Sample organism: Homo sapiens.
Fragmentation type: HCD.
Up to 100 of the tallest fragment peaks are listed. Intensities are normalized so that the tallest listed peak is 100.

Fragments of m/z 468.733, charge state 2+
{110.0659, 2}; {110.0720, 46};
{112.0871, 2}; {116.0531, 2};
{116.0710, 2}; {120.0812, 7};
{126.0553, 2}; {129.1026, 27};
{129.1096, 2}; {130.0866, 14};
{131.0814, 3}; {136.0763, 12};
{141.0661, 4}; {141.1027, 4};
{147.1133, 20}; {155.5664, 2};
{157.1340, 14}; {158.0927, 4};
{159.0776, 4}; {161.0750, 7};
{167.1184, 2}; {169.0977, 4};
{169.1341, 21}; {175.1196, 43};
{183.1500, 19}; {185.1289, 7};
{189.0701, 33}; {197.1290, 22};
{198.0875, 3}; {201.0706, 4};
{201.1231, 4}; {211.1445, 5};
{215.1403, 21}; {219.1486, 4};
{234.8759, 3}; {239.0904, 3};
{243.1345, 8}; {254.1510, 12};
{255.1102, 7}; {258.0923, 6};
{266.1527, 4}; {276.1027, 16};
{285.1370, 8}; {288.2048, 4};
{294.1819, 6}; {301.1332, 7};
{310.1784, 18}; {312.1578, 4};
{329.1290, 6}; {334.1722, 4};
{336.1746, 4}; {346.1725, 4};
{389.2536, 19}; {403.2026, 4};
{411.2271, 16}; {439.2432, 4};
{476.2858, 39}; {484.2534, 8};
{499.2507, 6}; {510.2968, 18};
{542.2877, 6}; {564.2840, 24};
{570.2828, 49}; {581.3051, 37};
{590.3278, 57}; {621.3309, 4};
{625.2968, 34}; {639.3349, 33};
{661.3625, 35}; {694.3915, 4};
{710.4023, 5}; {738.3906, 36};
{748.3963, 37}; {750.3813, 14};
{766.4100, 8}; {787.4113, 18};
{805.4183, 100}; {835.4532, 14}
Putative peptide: MGSANSTLR (confident, 99%)
PTMs: none; Protein: G-protein coupled receptor family C group 5 member C (GPRC5C, Q9NQ84); Position in protein: 401-409; Neutral mass: 935.451 Da
Peak identities:
175.12 → y1
288.20 → y2
389.25 → y3
476.29 → y4
590.33 → y5
661.36 → y6
748.40 → y7
805.42 → y8
189.07 → b2
276.10 → b3
158.09 → y1-NH3
787.41 → y8-H2O
258.09 → b3-H2O
329.13 → b4-H2O
161.08 → a2
112.09 → immonium R-NH3